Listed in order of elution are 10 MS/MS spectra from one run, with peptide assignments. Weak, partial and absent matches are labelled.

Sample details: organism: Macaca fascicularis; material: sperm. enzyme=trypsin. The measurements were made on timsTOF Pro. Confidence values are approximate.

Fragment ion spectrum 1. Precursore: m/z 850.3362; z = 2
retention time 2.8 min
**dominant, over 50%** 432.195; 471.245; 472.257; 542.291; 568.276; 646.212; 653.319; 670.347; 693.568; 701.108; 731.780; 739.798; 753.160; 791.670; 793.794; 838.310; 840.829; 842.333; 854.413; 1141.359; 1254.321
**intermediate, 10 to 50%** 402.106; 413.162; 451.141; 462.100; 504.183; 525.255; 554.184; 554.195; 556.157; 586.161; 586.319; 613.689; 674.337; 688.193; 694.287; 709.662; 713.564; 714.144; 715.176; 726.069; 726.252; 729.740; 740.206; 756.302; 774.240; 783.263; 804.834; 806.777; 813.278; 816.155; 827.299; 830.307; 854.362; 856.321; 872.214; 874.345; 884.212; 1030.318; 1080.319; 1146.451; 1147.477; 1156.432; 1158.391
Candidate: LKDNAQC[Carbamidomethyl]GSGDC[Carbamidomethyl]C[Carbamidomethyl]SK - 90%
Error: -10.7 ppm
Observed mass: 1698.658 Da
Peak identities:
471.245  b4
525.255  b5-NH3
542.291  b5
554.195  y4
653.319  b6-NH3
670.347  b6
726.252  y6
729.740  y13^2+
793.794  y14^2+
813.278  y7
1030.318  y9
1141.359  y10-NH3
1158.391  y10

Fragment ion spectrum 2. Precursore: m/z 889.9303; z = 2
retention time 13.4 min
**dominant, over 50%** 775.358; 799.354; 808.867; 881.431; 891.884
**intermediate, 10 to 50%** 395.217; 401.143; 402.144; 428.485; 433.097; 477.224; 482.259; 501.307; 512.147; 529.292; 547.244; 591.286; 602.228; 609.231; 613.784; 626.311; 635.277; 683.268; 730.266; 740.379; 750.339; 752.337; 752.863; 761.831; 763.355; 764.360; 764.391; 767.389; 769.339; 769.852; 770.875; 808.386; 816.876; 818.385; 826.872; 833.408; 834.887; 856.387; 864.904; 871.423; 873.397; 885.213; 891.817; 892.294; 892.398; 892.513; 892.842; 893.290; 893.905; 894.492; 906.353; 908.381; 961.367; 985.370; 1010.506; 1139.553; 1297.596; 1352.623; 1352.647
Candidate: LKGETMDLQHGSSFTK - 90%
Error: -11.7 ppm
Observed mass: 1777.846 Da
Peak identities:
482.259  y4
529.292  b5
626.311  y6
763.355  y7
769.339  y14^2+
775.358  b7
808.386  b15-NH3^2+
816.876  b15^2+
833.408  y15^2+
871.423  b8-NH3
873.397  y8-H2O
881.431  precursor-NH3^2+
1297.596  b12

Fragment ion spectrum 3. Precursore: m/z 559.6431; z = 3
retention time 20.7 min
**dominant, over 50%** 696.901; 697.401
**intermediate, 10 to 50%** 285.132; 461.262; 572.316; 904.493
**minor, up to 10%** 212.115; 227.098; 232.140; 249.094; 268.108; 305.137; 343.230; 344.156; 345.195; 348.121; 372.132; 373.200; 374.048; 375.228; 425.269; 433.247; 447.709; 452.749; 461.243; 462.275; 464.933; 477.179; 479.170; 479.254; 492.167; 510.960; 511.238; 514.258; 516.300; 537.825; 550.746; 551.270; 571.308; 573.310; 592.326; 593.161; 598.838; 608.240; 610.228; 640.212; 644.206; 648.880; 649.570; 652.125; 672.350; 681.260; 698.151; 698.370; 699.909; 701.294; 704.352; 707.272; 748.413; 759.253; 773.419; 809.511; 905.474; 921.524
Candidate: FHPVFKPPRPLEGR - 90%
Error: -14.1 ppm
Observed mass: 1675.907 Da
Peak identities:
232.140  y2
285.132  b2
344.156  y3-NH3
452.749  y8-NH3^2+
461.262  y8^2+
464.933  y12^3+
516.300  y9-H2O^2+
571.308  y5
598.838  y10^2+
696.901  y12^2+
697.401  y12^2+ iso1
904.493  y8-NH3
921.524  y8

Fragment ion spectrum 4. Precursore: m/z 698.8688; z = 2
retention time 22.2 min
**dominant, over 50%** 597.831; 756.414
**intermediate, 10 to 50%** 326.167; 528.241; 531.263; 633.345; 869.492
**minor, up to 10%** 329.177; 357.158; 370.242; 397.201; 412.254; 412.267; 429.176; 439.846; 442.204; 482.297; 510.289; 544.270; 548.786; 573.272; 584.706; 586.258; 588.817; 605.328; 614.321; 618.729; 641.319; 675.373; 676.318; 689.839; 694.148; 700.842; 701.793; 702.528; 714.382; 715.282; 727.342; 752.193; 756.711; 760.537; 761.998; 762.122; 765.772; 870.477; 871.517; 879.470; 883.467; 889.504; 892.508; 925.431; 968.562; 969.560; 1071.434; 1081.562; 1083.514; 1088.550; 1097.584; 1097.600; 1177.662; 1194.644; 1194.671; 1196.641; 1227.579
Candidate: MAPEVLPKPQMR - 99%
Error: -9.7 ppm
Observed mass: 1395.723 Da
Peak identities:
326.167  PEV internal
357.158  PQM internal
397.201  APEV internal
429.176  b4
528.241  b5
531.263  y4
588.817  y10-H2O^2+
597.831  y10^2+
633.345  y11^2+
641.319  b6
756.414  y6
869.492  y7
968.562  y8
1097.600  y9
1194.671  y10

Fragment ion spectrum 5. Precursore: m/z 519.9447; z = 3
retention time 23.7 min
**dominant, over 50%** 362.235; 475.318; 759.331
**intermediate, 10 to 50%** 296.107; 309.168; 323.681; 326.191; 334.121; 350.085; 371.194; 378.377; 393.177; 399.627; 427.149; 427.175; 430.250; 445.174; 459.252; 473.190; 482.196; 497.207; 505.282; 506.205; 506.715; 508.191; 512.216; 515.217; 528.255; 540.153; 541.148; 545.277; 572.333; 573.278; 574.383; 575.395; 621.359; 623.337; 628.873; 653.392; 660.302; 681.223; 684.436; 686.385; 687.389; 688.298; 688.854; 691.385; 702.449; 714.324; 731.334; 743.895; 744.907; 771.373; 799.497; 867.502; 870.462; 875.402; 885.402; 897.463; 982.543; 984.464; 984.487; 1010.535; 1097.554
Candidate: ADDGRPFPQVIKSK - 99%
Error: -12.1 ppm
Observed mass: 1556.812 Da
Peak identities:
362.235  y3
475.318  y4
497.207  b5-H2O
515.217  b5
574.383  y5
628.873  y11^2+
653.392  PQVIKS internal
684.436  y6-H2O
686.385  y12^2+
702.449  y6
743.895  y13^2+
759.331  b7
799.497  y7
984.464  b9

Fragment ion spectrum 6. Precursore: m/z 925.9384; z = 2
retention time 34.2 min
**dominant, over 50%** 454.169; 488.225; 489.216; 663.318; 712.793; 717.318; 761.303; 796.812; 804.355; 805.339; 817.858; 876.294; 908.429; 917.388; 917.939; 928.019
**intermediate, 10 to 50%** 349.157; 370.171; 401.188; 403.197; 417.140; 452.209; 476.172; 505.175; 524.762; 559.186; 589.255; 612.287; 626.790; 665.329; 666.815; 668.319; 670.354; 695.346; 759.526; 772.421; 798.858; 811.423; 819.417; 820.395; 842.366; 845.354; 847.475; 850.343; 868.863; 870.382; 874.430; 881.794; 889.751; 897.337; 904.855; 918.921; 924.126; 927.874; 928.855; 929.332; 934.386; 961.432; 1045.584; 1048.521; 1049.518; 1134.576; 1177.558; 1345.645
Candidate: DIQMTQSPSSLSASVGDK - 90%
Error: -5.7 ppm
Observed mass: 1849.862 Da
Peak identities:
488.225  b4
589.255  b5
663.318  y7
717.318  b6
804.355  b7
1134.576  y12
1345.645  y14-H2O

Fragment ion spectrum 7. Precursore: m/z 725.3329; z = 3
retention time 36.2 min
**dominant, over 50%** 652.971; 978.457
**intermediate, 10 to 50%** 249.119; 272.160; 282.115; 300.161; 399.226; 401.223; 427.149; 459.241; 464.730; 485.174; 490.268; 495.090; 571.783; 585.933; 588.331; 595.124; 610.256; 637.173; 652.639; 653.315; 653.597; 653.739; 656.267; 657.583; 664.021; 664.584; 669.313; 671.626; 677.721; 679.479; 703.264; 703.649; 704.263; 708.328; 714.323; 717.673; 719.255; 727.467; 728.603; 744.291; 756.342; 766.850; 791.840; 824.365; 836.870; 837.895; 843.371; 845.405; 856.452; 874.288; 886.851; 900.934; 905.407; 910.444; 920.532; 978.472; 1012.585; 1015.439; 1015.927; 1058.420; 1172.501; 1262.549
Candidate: SMHEFSAKDIDGHMVNLDK - 60% or something unlisted - 40%
Observed mass: 2172.977 Da
Peak identities:
485.174  b4
588.331  y5
652.639  y17^3+
843.371  b15^2+
845.405  y15^2+
900.934  y16-H2O^2+
978.472  y17^2+
1015.439  b9-H2O

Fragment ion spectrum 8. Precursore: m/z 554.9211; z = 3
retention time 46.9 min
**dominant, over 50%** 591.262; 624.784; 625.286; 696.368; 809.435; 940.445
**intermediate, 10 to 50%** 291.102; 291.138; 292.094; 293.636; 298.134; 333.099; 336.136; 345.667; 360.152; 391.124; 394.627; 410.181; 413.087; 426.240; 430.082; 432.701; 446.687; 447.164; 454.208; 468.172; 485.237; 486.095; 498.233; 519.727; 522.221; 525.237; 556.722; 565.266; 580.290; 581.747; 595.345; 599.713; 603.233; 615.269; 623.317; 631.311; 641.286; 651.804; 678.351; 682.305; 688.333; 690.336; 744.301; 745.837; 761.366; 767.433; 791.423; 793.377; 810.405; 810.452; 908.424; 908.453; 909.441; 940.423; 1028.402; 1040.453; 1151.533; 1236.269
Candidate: LWDPNEFAVHC[Carbamidomethyl]FK - 99%
Error: -14.8 ppm
Observed mass: 1661.741 Da
Peak identities:
345.667  y5^2+
454.208  y3
591.262  y4
624.784  y10^2+
625.286  y10^2+ iso1
682.305  y11^2+
690.336  y5
761.366  y6
908.453  y7
1151.533  y9
Likely interfering peptide: APFDLFENR, charge 2, m/z 554.77; its peaks: y4 565.266, y5 678.351, y6 793.377, y7 940.445

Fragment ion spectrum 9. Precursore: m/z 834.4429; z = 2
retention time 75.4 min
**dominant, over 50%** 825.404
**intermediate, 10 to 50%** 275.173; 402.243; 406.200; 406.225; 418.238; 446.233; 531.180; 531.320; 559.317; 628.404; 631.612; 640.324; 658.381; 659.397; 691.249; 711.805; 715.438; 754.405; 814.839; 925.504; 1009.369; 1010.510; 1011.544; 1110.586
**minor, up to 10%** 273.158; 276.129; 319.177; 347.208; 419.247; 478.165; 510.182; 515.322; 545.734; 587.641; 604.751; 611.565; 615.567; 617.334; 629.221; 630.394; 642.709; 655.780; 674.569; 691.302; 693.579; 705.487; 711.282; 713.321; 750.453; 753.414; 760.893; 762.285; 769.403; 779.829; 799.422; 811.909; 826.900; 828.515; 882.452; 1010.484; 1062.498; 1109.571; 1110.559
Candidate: LGFAGLVQEISFGTTK - 90%
Error: -13.0 ppm
Observed mass: 1666.871 Da
Peak identities:
406.225  y4
418.238  a5
446.233  b5
531.320  a6
559.317  b6
630.394  a7
640.324  y6
658.381  b7
753.414  y7
769.403  y15-NH3^2+
882.452  y8
1010.510  y9
1011.544  b10-NH3
1109.571  y10

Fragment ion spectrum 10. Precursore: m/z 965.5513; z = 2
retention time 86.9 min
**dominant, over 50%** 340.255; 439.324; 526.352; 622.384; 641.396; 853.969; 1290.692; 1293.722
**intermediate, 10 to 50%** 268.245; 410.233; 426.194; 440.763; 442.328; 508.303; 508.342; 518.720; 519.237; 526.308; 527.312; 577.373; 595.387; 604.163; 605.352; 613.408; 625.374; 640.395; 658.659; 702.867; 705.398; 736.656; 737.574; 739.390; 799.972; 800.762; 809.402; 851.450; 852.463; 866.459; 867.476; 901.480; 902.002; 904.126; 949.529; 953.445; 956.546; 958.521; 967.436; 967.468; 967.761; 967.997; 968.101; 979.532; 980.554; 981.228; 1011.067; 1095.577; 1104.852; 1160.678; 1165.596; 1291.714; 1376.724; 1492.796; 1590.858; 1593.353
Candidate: LIIVSNPVDILSYVAWK - 90%
Error: -4.9 ppm
Observed mass: 1929.088 Da
Peak identities:
340.255  b3
426.194  NPVD internal
439.324  b4
508.342  b5-H2O
526.352  b5
622.384  b6-H2O
640.395  b6
702.867  y12^2+
852.463  y15^2+
866.459  y7
956.546  precursor-H2O^2+
1160.678  b11-NH3
1290.692  y11